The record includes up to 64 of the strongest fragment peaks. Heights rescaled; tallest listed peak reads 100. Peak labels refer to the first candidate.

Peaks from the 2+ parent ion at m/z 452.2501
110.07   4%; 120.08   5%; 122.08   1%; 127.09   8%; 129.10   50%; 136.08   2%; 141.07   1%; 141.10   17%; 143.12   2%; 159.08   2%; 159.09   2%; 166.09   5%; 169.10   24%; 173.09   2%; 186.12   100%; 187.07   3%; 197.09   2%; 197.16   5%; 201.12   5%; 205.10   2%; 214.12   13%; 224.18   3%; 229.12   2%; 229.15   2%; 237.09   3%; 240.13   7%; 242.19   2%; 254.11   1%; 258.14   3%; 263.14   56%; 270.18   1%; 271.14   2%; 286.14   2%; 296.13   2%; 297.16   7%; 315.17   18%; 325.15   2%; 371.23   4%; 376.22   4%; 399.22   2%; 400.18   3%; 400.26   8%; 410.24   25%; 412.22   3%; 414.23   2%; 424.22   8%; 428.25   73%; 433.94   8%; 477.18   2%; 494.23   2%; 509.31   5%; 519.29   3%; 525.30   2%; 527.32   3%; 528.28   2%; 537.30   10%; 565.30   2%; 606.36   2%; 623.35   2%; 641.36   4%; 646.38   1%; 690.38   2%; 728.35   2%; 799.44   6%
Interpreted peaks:
mz,ion
186.12,a2
428.25,internal GEKI
263.14,y2
315.17,internal GEK
214.12,b2
297.16,internal GEK-H2O
120.08,Imm-F
166.09,y1
641.36,b6
376.22,y3
371.23,internal EKI
400.18,b4
623.35,b6-H2O
286.14,internal VGE
271.14,b3
197.09,b2-NH3
414.23,internal VGEK
528.28,b5
690.38,y6
254.11,b3-NH3
Best hit: NVGEKIPF (confidence 0.99)
Formula: C42H66N10O12
Calculated monoisotopic mass: 902.4862 Da
Share of listed intensity explained: 56%
Cleavages seen: 6 of 7
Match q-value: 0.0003
Source protein: Calponin-homology (CH) domain-containing protein (fln-1, U4PBJ9)
Organism: Caenorhabditis elegans

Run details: Sample source (organism): Caenorhabditis elegans. Sample details: strain: syp-4::ha(ie29); gfp::cosa-1(meIs8); genotype: HA-tagged SYP-4, GFP-tagged COSA-1; material: meiotic nuclei from germline; time: young adult (48 hours after L1); medium: peptone-enriched nematode growth medium with E. coli OP50; treatment: bait: anti-HA antibody (SYP-4::HA); extract: anti-HA immunoprecipitation, in-gel digestion. The protein sample was treated with chymotrypsin for digestion.